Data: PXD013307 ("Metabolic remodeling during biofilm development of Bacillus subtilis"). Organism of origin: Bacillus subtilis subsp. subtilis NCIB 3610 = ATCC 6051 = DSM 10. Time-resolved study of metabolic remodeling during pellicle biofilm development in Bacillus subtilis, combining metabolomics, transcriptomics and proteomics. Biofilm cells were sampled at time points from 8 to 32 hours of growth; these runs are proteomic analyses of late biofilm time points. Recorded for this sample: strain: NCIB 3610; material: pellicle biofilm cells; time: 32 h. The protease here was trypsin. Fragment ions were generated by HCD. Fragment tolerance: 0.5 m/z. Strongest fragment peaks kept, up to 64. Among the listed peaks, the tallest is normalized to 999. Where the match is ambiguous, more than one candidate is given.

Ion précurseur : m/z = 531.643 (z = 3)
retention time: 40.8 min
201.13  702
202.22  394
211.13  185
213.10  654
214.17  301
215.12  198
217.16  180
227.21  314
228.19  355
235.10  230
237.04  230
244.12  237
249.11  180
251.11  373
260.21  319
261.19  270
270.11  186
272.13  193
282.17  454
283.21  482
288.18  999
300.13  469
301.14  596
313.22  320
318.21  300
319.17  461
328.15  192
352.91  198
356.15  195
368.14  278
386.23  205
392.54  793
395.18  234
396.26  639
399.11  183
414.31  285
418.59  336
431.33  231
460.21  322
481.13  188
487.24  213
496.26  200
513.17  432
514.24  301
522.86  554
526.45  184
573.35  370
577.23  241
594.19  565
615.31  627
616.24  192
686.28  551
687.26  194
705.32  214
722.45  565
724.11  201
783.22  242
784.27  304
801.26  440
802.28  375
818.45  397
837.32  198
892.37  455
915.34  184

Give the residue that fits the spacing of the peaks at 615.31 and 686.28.
That is a gap of 70.97, so it matches alanine (A) (residue mass 71.04).

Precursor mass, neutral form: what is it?
1591.907 Da, obtained as 3 × (m/z − 1.00728).

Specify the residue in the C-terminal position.
Lysine, written K.

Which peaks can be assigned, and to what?
* 260.21 = y2 +IK
* 487.24 = y5 +AGV
* 244.12 = y5(2+)
* 615.31 = y7 +GA
* 686.28 = y8 +A
* 386.23 = b4
* 418.59 = b8(2+)
* 724.11 = b16(2+)
* 399.11 = y4-17
* 368.14 = b4-18
* 705.32 = b7-18
* 301.14 = a3
* 616.24 = y7 M+1
* 687.26 = y8 M+1

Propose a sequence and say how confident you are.
  TNIGHLSLAAGAAGVIK (98%)